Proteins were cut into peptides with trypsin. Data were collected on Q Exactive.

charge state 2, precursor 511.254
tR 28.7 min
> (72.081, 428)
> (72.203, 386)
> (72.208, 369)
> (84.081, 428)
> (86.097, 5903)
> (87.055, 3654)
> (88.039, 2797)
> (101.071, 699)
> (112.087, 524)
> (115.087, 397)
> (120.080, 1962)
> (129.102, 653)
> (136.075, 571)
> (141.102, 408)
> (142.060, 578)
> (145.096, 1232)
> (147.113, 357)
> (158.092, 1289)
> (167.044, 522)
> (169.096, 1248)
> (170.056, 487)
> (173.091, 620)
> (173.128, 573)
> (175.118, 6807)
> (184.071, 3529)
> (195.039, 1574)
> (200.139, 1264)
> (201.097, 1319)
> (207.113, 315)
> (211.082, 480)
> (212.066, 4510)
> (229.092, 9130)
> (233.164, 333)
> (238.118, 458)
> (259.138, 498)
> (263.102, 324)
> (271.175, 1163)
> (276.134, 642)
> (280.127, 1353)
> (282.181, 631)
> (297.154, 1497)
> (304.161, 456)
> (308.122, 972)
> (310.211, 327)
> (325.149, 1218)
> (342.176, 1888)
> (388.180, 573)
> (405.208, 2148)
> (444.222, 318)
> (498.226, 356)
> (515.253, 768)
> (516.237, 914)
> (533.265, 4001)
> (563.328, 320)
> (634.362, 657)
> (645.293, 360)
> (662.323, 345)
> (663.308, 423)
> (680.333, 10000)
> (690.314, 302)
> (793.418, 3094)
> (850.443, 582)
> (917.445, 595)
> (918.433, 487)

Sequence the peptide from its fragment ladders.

From precursor m/z 511.254 and charge 2+, the neutral mass comes to 1020.493 Da.

y series from the C-terminal end, starting value H2O + H+ (19.018):
y1 175.118: +156.100 = R
y2 304.161: +129.043 = E
y3 405.208: +101.047 = T
y4 533.265: +128.057 = Q
y5 680.333: +147.068 = F
y6 793.418: +113.085 = L/I
Gap from the last y ion to MH+: 228.08 = maybe M + P, or N + N; order not shown

Beginning at a proton (1.007), read the b ions from the N-terminus:
b2 229.092: +228.085 = maybe M + P, or N + N; order not shown
b3 342.176: +113.084 = L/I

The steps fix <gap 228.085>LFQTER, where a mass stands for residues that they leave open. Leu and Ile weigh the same, so both are written L.

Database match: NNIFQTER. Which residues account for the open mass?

NN accounts for the 228.085 gap (calc. 228.086).
The whole peptide comes to 1020.499 Da, against 1020.493 measured.

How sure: 99%
Explained peaks: 680.333 (y5), 229.092 (b2), 175.118 (y1), 86.097 (imm L/I), 212.066 (b2-NH3), 533.265 (y4), 87.055 (a1), 793.418 (y6), 405.208 (y3), 120.080 (imm F), 342.176 (b3), 201.097 (a2), 158.092 (y1-NH3), 325.149 (b3-NH3), 516.237 (y4-NH3), 515.253 (y4-H2O), 101.071 (imm Q), 276.134 (internal FQ), 388.180 (y3-NH3), 112.087 (imm R-NH3), 211.082 (b2-H2O), 304.161 (y2), 663.308 (y5-NH3), 662.323 (y5-H2O)